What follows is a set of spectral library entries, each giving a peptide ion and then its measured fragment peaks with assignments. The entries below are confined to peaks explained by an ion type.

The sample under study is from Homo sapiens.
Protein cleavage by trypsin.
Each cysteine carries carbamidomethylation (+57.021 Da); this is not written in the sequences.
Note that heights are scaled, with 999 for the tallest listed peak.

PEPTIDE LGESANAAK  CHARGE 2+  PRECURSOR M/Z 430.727
289.191 75 y3
344.157 69 internal-SANA
403.228 91 y4
474.264 169 y5
561.300 514 y6
572.272 50 b6
673.317 119 y7-NH3
690.340 213 y7
729.358 111 y8-H2O
747.361 999 y8
ID confidence: almost certain